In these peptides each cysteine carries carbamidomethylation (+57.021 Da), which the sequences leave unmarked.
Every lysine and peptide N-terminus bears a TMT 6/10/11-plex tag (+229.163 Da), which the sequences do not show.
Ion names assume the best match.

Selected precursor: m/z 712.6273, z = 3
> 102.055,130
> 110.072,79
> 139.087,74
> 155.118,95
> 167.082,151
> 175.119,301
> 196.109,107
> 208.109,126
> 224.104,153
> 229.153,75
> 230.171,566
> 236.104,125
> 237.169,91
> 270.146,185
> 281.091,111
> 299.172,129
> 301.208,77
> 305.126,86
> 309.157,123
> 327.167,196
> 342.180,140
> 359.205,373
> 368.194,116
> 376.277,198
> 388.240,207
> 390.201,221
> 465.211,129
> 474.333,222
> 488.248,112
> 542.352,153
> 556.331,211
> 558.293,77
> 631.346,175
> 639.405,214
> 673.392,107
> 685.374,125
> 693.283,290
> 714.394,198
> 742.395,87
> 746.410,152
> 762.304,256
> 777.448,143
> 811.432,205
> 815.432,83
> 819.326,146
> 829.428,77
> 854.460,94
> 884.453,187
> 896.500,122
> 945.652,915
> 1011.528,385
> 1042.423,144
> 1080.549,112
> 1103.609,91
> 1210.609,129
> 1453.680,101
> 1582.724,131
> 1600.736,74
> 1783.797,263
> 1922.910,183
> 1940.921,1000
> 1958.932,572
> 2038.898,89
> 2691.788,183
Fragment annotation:
  175.12 y1
  359.21 y3
  488.25 y4
  390.20 b1
  558.29 b3
  714.39 b4
  342.18 y3-NH3
  896.50 b6-H3PO4
  1011.53 b7-H3PO4
  102.06 immonium E
  230.17 intact tag
Best match: CPARLS[Phospho]DS[Phospho]ENEEPSR [very high, 99%]
Modifications: phosphorylation on S6 and phosphorylation on S8
Chemical formula: C76[13C]4H133N24[15N]O37P2S
Monoisotopic mass: 2134.8595 Da
Intensity explained: 22%
Protein's organism: Homo sapiens
Order not shown by the fragments: P2-A3, L5-E11, P13-S14

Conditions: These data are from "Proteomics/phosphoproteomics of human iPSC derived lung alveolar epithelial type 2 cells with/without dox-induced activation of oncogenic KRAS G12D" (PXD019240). Organism: Homo sapiens. Protein cleavage by trypsin. Instrument used: Q Exactive HF-X. Peaks come from MaxQuant's processed lists, in which most multiply charged fragments are given as 1+.